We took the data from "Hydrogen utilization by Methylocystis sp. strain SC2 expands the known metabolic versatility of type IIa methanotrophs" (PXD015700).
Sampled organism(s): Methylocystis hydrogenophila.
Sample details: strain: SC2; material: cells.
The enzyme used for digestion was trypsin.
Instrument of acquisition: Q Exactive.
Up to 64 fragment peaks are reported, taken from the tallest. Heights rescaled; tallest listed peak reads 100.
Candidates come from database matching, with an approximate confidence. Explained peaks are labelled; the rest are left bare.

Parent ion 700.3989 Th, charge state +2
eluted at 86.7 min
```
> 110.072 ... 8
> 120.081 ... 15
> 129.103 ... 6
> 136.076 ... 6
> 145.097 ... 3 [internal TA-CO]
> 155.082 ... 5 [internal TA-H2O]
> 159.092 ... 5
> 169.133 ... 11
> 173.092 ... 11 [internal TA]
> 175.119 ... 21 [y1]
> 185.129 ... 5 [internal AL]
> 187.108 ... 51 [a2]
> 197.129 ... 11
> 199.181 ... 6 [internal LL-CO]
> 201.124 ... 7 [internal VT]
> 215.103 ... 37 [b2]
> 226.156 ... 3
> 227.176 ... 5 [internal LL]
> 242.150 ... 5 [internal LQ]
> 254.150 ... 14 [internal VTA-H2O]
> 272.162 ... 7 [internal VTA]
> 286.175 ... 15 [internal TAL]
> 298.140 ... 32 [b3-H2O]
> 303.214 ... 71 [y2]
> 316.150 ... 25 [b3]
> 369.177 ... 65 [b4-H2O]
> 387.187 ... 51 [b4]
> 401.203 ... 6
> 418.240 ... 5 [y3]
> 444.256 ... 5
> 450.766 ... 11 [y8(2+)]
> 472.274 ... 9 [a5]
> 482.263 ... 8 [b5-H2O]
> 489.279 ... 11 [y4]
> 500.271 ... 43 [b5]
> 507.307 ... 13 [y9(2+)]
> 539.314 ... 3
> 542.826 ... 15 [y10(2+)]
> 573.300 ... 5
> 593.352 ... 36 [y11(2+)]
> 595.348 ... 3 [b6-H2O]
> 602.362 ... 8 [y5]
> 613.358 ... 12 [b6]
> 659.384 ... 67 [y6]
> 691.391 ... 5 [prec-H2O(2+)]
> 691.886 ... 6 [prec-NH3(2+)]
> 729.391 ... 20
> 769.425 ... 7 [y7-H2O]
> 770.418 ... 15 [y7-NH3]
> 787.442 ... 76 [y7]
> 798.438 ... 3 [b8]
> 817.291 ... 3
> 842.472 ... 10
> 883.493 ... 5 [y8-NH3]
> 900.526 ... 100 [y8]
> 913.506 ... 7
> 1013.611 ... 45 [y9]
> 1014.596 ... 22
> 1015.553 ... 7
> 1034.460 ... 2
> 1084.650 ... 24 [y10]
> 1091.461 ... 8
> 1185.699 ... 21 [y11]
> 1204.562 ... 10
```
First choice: DVTALLQGLADKR - confident, 99%
PTMs: none; Formula: C60H106N18O20; Precursor mass error: +0.1 ppm; Intensity explained: 85%; Backbone bonds with an ion: 11 of 12; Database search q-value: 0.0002; Protein match: PqqA peptide cyclase (pqqE, A0A3G8M614); Stretches of unproven order: D1-V2